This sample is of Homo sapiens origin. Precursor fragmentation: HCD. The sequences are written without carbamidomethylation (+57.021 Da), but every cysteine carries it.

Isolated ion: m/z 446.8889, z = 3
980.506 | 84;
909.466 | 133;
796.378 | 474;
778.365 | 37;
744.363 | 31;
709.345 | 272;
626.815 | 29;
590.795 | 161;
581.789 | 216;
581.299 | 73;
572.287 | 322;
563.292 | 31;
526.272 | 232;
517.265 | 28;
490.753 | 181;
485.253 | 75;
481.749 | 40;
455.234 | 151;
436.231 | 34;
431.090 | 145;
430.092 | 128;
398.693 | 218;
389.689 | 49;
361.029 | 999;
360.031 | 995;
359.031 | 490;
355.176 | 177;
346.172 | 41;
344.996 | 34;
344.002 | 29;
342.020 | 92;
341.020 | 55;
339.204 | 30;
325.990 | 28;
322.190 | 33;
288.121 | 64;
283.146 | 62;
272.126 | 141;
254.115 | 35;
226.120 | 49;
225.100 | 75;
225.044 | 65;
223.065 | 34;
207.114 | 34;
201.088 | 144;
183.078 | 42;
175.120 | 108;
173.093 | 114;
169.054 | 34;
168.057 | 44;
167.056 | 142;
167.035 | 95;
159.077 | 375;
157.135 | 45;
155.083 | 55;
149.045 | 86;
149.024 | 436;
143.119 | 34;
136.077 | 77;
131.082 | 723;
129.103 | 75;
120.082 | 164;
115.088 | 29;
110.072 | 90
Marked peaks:
| m/z | ion |
|---|---|
| 110.072 | H immonium |
| 120.082 | F immonium |
| 131.082 | a2 |
| 136.077 | Y immonium |
| 159.077 | b2 |
| 173.093 | AE-CO internal |
| 175.120 | y1 |
| 183.078 | AE-H2O internal |
| 201.088 | AE internal |
| 225.100 | SH internal |
| 254.115 | AEA-H2O internal |
| 272.126 | AEA internal |
| 288.121 | b3 |
| 322.190 | y2 |
| 346.172 | y5-H2O^2 |
| 355.176 | y5^2 |
| 389.689 | y6-H2O^2 |
| 398.693 | y6^2 |
| 455.234 | y7^2 |
| 481.749 | y8-H2O^2 |
| 485.253 | y3 |
| 490.753 | y8^2 |
| 517.265 | y9-H2O^2 |
| 526.272 | y9^2 |
| 572.287 | y4 |
| 581.789 | y10-H2O^2 |
| 590.795 | y10^2 |
| 709.345 | y5 |
| 778.365 | y6-H2O |
| 796.378 | y6 |
| 909.466 | y7 |
| 980.506 | y8 |
Rank 1: SAEAALSHSYFR
Est. probability: 0.99
Mods: none | Chemical formula: C59H87N17O19 | Precursor mass error: +6.3 ppm | Share of listed intensity explained: 53% | Bond coverage: 10 of 11 | Observed mass: 1337.645 Da | Order taken from the database: S1-A2